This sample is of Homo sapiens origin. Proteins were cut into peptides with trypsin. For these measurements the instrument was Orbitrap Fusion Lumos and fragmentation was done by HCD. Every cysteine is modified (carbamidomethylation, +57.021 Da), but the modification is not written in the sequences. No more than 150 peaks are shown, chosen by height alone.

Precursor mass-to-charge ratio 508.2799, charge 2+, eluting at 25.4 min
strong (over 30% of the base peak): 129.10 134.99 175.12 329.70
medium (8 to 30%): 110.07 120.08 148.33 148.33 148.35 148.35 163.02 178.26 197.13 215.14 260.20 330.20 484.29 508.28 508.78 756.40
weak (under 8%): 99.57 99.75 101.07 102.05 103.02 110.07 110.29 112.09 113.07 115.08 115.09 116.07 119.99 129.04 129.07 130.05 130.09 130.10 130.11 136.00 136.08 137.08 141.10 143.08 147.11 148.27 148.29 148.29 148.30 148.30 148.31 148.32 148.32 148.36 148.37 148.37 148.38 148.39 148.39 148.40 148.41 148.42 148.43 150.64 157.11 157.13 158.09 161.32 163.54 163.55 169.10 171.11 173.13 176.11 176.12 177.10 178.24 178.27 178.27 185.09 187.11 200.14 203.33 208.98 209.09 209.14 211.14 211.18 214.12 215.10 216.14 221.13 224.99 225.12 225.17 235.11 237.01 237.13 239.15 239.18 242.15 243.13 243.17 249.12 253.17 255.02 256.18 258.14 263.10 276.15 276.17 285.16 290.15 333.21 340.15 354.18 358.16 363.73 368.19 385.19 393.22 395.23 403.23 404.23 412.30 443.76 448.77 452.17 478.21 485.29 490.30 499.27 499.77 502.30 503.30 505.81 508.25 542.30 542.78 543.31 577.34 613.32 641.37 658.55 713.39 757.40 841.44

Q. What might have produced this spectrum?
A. EIDVRIDR
Estimated confidence: 0.95

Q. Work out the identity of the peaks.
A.
  329.70 y5++
  175.12 y1
  215.14 a2
  508.28 parent++
  508.78 parent++ isotope
  330.20 y5++ isotope
  484.29 IDVR internal
  756.40 y6-NH3
  403.23 y3
  542.30 y4-NH3
  102.05 a1
  225.12 b2-H2O
  112.09 imm(R-NH3)
  158.09 y1-NH3
  485.29 IDVR internal isotope
  641.37 y5-NH3
  290.15 y2
  841.44 b7
  176.12 y1 isotope
  499.77 parent-H2O++ isotope
  499.27 parent-H2O++
  757.40 y6-NH3 isotope
  340.15 b3-H2O
  543.31 y4-NH3 isotope
  404.23 y3 isotope
  157.11 y1-H2O
  358.16 b3
  443.76 y7++
  243.13 b2
  216.14 a2 isotope

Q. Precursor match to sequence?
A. Using the theoretical m/z of 508.2802, one obtains an error of -0.6 ppm.

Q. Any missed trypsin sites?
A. It contains 1, located after R5.

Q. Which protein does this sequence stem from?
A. Heterogeneous nuclear ribonucleoprotein M (HNRNPM, P52272), residues 721 to 728 (shared; other genes: 1).

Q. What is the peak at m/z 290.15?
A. At m/z 290.15 the ion is y2, which denotes the last 2 residues (DR), charge 1+.